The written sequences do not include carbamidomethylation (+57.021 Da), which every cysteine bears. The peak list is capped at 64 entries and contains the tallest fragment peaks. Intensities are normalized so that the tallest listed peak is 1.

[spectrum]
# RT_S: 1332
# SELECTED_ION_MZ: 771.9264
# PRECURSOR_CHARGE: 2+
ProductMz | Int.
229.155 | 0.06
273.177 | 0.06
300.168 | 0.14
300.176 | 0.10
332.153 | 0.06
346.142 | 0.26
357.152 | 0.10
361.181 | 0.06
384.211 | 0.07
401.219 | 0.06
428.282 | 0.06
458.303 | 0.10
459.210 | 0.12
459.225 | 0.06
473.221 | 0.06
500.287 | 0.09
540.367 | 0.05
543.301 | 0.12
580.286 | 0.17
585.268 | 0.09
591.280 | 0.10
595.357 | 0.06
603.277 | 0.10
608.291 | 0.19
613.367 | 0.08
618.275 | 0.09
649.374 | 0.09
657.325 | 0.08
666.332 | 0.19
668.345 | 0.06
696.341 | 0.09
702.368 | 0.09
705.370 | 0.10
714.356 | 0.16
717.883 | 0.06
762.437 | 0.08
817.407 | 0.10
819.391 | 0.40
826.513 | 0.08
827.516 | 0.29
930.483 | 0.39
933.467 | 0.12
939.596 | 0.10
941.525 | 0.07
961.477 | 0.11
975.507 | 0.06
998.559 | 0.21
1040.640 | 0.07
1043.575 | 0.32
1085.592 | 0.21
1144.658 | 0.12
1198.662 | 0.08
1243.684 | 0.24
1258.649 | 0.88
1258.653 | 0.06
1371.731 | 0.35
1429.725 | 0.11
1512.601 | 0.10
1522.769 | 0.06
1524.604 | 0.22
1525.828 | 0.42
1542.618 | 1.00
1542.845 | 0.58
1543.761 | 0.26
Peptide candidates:
1. WLTVILDEGQQIK [90%]
Modifications: none | Formula: C71H115N17O21 | Calculated mass: 1541.8453 Da | Cleavages seen: 6 of 12 | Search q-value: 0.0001 | Source protein: Non-specific serine/threonine protein kinase (Amuc_1769, B2UMN1) | Position in protein: 826-838 | Measured neutral mass: 1541.838 Da
Identified fragments:
m/z 1542.845: precursor
m/z 930.483: y8
m/z 1043.575: y9
m/z 1243.684: y11
m/z 300.168: b2
m/z 817.407: y7
m/z 702.368: y6
m/z 500.287: b4
m/z 613.367: b5
m/z 401.219: b3
m/z 595.357: b5-H2O
Probably mixed in: DMVLSGPDGTIGLLR (2+, m/z 772.41): b3 346.142, b4 459.225, b6 603.277, y10 998.559, y11 1085.592

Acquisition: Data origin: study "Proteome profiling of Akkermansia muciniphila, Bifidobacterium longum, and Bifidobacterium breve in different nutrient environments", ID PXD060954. The sample was prepared from Akkermansia muciniphila ATCC BAA-835. Digestion was done with trypsin. What were the spectra measured on? timsTOF Pro.